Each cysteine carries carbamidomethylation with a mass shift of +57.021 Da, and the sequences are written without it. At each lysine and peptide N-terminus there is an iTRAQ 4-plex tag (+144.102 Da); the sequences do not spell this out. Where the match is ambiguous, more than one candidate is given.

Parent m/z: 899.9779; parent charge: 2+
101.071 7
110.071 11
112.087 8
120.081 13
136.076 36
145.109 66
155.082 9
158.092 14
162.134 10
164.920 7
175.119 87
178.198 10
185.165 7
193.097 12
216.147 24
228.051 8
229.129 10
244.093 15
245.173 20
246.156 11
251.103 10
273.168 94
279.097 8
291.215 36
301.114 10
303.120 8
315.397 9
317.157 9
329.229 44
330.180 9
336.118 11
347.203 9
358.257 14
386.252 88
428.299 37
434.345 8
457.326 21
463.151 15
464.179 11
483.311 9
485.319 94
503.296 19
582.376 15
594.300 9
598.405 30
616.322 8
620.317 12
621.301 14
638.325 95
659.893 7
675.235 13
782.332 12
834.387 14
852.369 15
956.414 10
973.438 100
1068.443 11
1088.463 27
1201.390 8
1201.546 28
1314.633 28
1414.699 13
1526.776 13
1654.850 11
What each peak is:
* 101.071 = immonium Q
* 112.087 = immonium R-NH3
* 136.076 = immonium Y
* 145.109 = cleaved tag
* 158.092 = y1-NH3
* 175.119 = y1
* 229.129 = y2-NH3
* 244.093 = DQ internal
* 245.173 = a1
* 246.156 = y2
* 251.103 = DY-CO internal
* 273.168 = b1
* 279.097 = DY internal
* 301.114 = GDQ internal
* 330.180 = y3-NH3
* 336.118 = DYG internal
* 347.203 = y3
* 358.257 = a2
* 386.252 = b2
* 457.326 = a3
* 464.179 = YGDQ internal
* 485.319 = b3
* 598.405 = b4
* 620.317 = y5-H2O
* 621.301 = y5-NH3
* 638.325 = y5
* 956.414 = y8-NH3
* 973.438 = y8
* 1088.463 = y9
* 1201.546 = y10
* 1314.633 = y11
* 1526.776 = y13
Possible sequences:
  QLVLIDYGDQYTAR	almost certain
Modifications: only the fixed ones
Intensity explained: 70%
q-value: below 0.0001
Protein match: Nucleoside diphosphate kinase homolog 7 (Nme7, Q9QXL8)
Residues: 91-104
Organism: Mus musculus
Order not shown by the fragments: Y7-D9, Q10-Y11

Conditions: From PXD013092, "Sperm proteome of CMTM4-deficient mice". Source species: Mus musculus. Sample details: material: sperm; itraq mix: Cmtm4 knockout and wild type. The protein sample was treated with trypsin for digestion. The mass spectrometer was Q Exactive.